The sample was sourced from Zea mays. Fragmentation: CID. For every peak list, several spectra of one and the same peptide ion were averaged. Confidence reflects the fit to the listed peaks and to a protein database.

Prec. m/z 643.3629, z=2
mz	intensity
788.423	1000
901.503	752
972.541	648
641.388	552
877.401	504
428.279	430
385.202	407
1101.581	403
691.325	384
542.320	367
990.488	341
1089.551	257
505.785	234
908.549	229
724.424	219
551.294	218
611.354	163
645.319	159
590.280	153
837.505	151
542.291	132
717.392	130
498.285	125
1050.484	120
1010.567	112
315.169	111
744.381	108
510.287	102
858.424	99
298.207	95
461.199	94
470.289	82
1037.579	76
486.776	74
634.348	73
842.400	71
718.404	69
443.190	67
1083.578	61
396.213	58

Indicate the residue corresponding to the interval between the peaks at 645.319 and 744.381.
The residue mass of valine (V) is 99.068, which matches the gap of 99.062.

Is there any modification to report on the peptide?
Yes, list oxidation on M6.

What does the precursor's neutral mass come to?
It comes to 1284.711 Da, via (m/z − 1.00728) × 2.

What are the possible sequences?
ALEALM[Oxidation]VNPALK
Posterior probability: 99%
Other possibilities: n/a

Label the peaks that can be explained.
385.20 b4 | 396.21 internal NPAL | 428.28 y4 | 461.20 internal EALM[Oxidation] | 470.29 a5 | 486.78 y9^2+ | 498.29 b5 | 542.29 y10-H2O^2+ | 542.32 y5 | 551.29 y10^2+ | 611.35 precursor-CH4SO^2+ | 634.35 precursor-H2O^2+ | 641.39 y6 | 645.32 b6 | 724.42 y7-CH4SO | 744.38 b7 | 788.42 y7 | 837.51 y8-CH4SO | 858.42 b8 | 901.50 y8 | 908.55 y9-CH4SO | 972.54 y9 | 1037.58 y10-CH4SO | 1083.58 y10-H2O | 1101.58 y10